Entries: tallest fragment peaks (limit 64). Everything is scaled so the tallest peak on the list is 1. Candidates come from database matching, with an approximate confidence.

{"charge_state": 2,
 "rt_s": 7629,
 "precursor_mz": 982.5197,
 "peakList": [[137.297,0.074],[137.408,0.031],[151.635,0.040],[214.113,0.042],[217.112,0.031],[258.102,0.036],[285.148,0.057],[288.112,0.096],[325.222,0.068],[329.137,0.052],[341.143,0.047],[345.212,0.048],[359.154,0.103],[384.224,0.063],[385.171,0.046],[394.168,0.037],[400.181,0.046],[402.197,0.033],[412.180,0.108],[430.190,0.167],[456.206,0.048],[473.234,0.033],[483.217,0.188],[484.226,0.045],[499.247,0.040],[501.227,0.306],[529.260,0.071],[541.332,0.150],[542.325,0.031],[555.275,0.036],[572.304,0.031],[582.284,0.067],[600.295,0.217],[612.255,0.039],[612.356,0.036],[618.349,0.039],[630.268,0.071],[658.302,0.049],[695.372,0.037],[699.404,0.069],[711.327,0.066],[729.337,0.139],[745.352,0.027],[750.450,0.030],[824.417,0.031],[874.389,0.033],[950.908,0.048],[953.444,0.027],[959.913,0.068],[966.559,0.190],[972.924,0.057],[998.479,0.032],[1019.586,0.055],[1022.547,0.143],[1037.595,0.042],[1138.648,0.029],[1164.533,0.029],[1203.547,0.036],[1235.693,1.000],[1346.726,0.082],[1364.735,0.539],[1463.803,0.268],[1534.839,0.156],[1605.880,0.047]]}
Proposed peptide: TDAAAAVEPTAPAVSAPVKPT (prob. 99%)
Modifications: none; Elemental formula: C86H142N22O30; Calculated mass: 1963.0262 Da; Precursor error: -0.7 ppm; Share of listed intensity explained: 72%; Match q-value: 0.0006; Termini: one end was not made by the enzyme
What each peak is: int(PVK) 325.222, b4-H2O 341.143, y3 345.212, b4 359.154, a5 402.197, b5-H2O 412.180, b5 430.190, a6 473.234, b6-H2O 483.217, b6 501.227, y5 541.332, a7 572.304, b7-H2O 582.284, b7 600.295, y13++ 618.349, y7 699.404, b8-H2O 711.327, b8 729.337, y10 966.559, b11 998.479, y11-H2O 1019.586, y11 1037.595, y12 1138.648, y13 1235.693, y14-H2O 1346.726, y14 1364.735, y15 1463.803, y16 1534.839, y17 1605.880

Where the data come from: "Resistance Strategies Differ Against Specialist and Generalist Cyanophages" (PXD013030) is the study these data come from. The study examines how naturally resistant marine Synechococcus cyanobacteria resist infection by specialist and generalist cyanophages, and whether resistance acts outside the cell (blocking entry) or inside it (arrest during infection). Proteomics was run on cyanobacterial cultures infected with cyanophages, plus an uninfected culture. Sample conditions: organism: Synechococcus; treatment: cyanophage infection. Protease for the digest: trypsin. MS2 spectra: HCD, acquired on Q Exactive.